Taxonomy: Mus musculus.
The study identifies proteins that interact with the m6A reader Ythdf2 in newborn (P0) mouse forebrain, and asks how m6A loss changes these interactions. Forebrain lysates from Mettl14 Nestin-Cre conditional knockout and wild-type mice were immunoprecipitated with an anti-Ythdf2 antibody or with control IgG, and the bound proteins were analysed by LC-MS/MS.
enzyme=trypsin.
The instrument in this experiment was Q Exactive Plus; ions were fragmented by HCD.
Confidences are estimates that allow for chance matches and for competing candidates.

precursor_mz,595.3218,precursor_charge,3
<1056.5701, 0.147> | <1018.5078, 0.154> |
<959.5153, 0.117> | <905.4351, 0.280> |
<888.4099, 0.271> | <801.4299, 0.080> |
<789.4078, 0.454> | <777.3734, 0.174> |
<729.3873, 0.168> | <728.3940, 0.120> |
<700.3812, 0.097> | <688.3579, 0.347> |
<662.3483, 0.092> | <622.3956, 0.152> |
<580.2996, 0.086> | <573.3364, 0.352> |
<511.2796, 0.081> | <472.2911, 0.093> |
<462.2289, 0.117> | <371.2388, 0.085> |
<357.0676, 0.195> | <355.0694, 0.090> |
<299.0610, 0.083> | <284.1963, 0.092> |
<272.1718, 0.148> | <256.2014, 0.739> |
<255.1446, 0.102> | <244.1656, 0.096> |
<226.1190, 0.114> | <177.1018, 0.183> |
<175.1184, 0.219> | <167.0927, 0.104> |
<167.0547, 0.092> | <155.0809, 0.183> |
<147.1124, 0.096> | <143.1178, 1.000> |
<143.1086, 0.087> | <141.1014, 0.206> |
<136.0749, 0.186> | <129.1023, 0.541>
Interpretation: KGE[Carbamidomethyl]KDIPGLTDTTVPR
Probability correct: 25%
Competing matches: KGEKD[Carbamidomethyl]IPGLTDTTVPR (20%); [Carbamidomethyl]-KGEKDIPGLTDTTVPR (10%); KGEK[Carbamidomethyl]DIPGLTDTTVPR (10%)
The fragments leave the site open.
Precursor neutral mass: 1782.944 Da
Fragment annotation (top candidate):
175.1184: y1
255.1446: y2-NH3
272.1718: y2
371.2388: y3
472.2911: y4
573.3364: y5
688.3579: y6
728.3940: b6
789.4078: y7
959.5153: y9
1056.5701: y10